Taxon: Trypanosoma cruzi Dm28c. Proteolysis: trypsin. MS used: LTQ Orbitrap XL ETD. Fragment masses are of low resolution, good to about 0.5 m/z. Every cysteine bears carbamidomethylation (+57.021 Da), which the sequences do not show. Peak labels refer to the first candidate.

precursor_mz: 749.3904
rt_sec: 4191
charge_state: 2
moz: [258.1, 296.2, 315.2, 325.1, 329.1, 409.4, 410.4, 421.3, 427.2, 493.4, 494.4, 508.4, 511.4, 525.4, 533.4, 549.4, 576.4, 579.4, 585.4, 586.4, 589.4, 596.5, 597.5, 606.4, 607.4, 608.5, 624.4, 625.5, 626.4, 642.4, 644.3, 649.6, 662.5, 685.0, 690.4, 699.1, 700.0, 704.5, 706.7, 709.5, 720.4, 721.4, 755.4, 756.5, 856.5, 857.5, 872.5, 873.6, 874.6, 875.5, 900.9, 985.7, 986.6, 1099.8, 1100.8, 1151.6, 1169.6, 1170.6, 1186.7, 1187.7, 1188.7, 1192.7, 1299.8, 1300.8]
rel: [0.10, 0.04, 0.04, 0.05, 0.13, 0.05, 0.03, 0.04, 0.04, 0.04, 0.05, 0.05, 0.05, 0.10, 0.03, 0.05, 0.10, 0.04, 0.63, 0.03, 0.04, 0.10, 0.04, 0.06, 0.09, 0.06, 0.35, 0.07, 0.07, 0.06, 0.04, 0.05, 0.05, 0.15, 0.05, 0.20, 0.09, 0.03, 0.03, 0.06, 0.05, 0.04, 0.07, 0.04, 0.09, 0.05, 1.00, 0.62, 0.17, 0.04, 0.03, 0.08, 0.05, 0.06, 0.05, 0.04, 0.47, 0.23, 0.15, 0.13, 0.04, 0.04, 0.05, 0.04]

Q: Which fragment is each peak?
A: 533.4 is y4, 856.5 is y7 +LPL, 1169.6 is y10 +PDT, 585.4 is y10 2+, 685.0 is y13 2+ +AGA, 258.1 is b3 +(ac)-SAG, 329.1 is b4 +A, 642.4 is b7 +PDT, 755.4 is b8 +L, 1192.7 is b12, 1151.6 is y10-H2O, 576.4 is y10-H2O 2+, 624.4 is b7-H2O, 625.5 is b7-H2O iso1, 756.5 is b8 iso1, 857.5 is y7 iso1, 1170.6 is y10 iso1

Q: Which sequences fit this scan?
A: (ac)-SAGAPDTLPLNLMR
Confidence: secure